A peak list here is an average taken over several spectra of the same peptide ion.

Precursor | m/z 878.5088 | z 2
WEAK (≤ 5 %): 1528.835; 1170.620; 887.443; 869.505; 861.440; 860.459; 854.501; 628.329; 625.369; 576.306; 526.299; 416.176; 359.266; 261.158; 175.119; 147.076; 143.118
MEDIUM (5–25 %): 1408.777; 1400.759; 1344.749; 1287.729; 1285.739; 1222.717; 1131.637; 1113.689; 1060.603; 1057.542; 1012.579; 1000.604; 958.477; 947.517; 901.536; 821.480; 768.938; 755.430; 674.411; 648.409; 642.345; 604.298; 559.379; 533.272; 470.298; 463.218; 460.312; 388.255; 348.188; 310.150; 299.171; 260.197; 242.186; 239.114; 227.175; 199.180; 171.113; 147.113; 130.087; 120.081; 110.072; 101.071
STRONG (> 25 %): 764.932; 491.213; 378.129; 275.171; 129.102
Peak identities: y1+ +K 147.113; y2+ +I 260.197; y3+ +V 359.266; y4+ +T 460.312; y5+ +V 559.379; y6+ +D 674.411; b2+ +LL 227.175; b4+ +KD 470.298; b6+ +GD 642.345; b7+ +I 755.430; b8+ +V 854.501; y1-H2O+ 129.102; y1-NH3+ 130.087; y2-H2O+ 242.186; a2+ 199.180; precursor-H2O++ 869.505
ID: LLKDGDIVN[Deamidated]IDVTVIK
ID confidence: 90%
Modifications: deamidation on N9
Intensity explained: 29%
Bond coverage: 11 of 15
Species: Escherichia coli
Residues the ladder does not order: K3-D4, G5-D6, N9-I10

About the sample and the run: Species sampled: Escherichia coli. Fragmentation method: HCD.